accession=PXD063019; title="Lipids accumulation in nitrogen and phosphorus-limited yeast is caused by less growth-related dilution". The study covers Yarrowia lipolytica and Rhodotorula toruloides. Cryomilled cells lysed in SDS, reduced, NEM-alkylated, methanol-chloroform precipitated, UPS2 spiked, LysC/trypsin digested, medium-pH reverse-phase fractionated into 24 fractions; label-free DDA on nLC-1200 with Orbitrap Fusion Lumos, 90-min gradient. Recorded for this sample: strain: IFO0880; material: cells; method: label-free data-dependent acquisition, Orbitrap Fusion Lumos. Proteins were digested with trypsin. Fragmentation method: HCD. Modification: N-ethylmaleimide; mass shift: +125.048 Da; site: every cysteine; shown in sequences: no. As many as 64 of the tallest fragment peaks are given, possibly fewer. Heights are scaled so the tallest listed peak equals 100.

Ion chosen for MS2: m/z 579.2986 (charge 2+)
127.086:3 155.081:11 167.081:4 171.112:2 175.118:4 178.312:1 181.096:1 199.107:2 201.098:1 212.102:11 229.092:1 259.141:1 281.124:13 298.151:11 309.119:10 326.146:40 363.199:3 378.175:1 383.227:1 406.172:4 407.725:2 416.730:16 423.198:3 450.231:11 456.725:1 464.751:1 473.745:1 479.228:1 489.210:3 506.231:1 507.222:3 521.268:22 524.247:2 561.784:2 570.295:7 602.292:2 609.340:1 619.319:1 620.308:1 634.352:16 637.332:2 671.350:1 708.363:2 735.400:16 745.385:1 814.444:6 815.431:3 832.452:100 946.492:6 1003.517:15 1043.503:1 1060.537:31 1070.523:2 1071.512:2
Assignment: PGGNPTLASSTR (99%)
Mods: none; Molecular formula: C47H80N16O18; Backbone bonds with an ion: 10 of 11; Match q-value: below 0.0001; Precursor neutral mass: 1156.583 Da; Order not shown by the fragments: S10-T11
Annotated peaks:
y(1) 175.118
y(3) 363.199
y(4) 450.231
y(5) 521.268
y(6) 634.352
y(7) 735.400
y(8) 832.452
y(8)++ 416.730
y(9) 946.492
y(10) 1003.517
y(11) 1060.537
b(2) 155.081
b(3) 212.102
b(4) 326.146
b(5) 423.198
b(6) 524.247
b(7) 637.332
b(8) 708.363
y(2)-NH3 259.141
y(8)-H2O 814.444
y(8)-NH3 815.431
y(8)-H2O++ 407.725
y(9)-H2O++ 464.751
y(11)-NH3 1043.503
b(4)-NH3 309.119
b(5)-NH3 406.172
b(6)-H2O 506.231
b(6)-NH3 507.222
b(7)-H2O 619.319
b(7)-NH3 620.308
a(2) 127.086
a(4) 298.151
a(7) 609.340
precursor-H2O++ 570.295
int(PT-CO) 171.112
int(PT-H2O) 181.096
int(PT) 199.107
int(GGN) 229.092
int(PTLA) 383.227